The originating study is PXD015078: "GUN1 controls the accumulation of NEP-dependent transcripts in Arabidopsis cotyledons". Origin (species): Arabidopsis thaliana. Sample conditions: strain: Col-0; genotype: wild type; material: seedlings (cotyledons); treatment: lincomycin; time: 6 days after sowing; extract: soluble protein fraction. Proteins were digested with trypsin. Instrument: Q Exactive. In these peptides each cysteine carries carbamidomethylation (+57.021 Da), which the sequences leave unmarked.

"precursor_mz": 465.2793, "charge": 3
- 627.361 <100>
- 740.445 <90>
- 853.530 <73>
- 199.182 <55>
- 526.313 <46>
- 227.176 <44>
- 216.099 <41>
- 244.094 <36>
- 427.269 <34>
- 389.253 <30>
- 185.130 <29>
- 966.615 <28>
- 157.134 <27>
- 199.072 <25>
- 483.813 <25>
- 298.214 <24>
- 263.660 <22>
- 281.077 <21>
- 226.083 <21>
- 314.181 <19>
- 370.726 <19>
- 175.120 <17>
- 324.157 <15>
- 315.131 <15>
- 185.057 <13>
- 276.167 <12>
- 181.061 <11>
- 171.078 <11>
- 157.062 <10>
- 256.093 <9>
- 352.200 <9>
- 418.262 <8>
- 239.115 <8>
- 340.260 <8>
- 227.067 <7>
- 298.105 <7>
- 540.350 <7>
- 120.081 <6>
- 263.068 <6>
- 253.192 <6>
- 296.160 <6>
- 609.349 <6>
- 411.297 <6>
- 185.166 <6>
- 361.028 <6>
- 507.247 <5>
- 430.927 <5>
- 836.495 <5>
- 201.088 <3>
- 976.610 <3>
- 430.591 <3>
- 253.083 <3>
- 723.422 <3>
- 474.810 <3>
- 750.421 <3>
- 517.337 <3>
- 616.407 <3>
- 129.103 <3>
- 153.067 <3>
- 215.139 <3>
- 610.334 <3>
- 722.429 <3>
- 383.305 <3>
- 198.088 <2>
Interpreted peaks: 175.120 y1 +R, 276.167 y2 +T, 389.253 y3 +L, 526.313 y4 +H, 263.660 y4^2+, 627.361 y5 +T, 314.181 y5^2+, 740.445 y6 +L, 370.726 y6^2+, 853.530 y7 +L, 427.269 y7^2+, 966.615 y8 +L, 483.813 y8^2+, 540.350 y9^2+ +L, 244.094 b2 +NE, 315.131 b3 +A, 609.349 y5-H2O, 610.334 y5-NH3, 722.429 y6-H2O, 723.422 y6-NH3, 418.262 y7-H2O^2+, 474.810 y8-H2O^2+, 226.083 b2-H2O, 227.067 b2-NH3, 298.105 b3-NH3, 216.099 a2, 157.134 internal AL-CO, 185.130 internal AL, 199.182 internal LL-CO, 201.088 internal EA, 215.139 internal LT, 227.176 internal LL, 239.115 internal TH, 298.214 internal ALL, 340.260 internal LLL, 352.200 internal LTH, 411.297 internal ALLL
Matches:
- NEALLLLTHLTR | near certain, 99%
Molecular formula: C62H108N18O18 | Intensity explained: 82% | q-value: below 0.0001 | Measured neutral mass: 1392.816 Da | Order not fixed by the main ion series: N1-E2